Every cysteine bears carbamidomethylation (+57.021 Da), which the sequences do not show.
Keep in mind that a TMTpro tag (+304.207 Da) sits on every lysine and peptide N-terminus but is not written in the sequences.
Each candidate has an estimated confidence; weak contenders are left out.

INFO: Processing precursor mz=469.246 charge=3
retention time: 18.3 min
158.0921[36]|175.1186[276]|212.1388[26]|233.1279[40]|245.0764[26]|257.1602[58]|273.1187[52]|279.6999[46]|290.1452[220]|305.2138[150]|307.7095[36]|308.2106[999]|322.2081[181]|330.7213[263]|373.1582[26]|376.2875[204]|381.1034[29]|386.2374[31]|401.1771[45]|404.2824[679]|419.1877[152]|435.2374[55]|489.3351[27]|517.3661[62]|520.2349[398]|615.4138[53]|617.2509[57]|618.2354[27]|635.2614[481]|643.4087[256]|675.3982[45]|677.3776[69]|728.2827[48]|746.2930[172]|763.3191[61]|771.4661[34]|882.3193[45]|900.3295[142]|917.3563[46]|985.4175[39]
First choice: VLS[Dehydrated]GQDTEDR
Match probability: 90%
Modified residues: dehydration on S3
Formula: C52[13C]7H97N15[15N]2O22
Explained intensity: 62%
Backbone bonds with an ion: 8 of 9
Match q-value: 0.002
Species: Homo sapiens
Order not shown by the fragments: S3-G4
Fragment assignments:
y1-NH3	158.0921
y1	175.1186
internal-ED	245.0764
y2-NH3	273.1187
y2	290.1452
cleaved tag	305.2138
y6-H2O 2+	373.1582
a1	376.2875
y3-H2O	401.1771
b1	404.2824
y3	419.1877
b2	517.3661
y4	520.2349
a4	615.4138
y5-H2O	617.2509
y5-NH3	618.2354
y5	635.2614
b4	643.4087
y6-NH3	746.2930
y6	763.3191
b5	771.4661
y9-NH3	985.4175

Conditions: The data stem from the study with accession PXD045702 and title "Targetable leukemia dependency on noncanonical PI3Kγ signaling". The sample derives from Homo sapiens. Digestion: trypsin. How were the spectra acquired? On Orbitrap Fusion Lumos, using HCD.